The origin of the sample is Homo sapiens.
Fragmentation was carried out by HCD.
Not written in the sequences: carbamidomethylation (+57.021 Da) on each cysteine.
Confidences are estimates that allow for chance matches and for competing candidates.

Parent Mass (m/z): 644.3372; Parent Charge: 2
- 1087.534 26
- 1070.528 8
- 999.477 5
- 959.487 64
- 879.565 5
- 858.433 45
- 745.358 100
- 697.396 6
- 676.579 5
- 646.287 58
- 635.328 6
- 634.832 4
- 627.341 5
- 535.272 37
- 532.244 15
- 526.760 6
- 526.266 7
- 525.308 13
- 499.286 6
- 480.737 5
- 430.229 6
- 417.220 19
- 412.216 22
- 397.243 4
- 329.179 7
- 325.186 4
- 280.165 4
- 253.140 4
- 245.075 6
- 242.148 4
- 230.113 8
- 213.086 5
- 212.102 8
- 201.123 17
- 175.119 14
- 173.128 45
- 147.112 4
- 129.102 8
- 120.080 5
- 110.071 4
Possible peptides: {"SIQTLVNDNQR": "99%"}
Mods: none; Formula: C52H90N18O20; Monoisotopic mass: 1286.6579 Da; Precursor mass error: +1.5 ppm; Intensity explained: 84%; Bonds covered: 8 of 10; Source protein: Multimerin-1 (MMRN1, Q13201); Protein positions: 785-795; Precursor neutral mass: 1286.660 Da; Residues whose order the peaks leave open: S1-I2, N9-Q10
Peak labels:
* 173.128 = a2
* 175.119 = y1
* 201.123 = b2
* 212.102 = int QT-H2O
* 230.113 = int QT
* 242.148 = int IQ
* 329.179 = b3
* 412.216 = b4-H2O
* 417.220 = y3
* 430.229 = b4
* 525.308 = b5-H2O
* 532.244 = y4
* 535.272 = y9-H2O(2+)
* 635.328 = precursor-H2O(2+)
* 646.287 = y5
* 745.358 = y6
* 858.433 = y7
* 959.487 = y8
* 1070.528 = y9-NH3
* 1087.534 = y9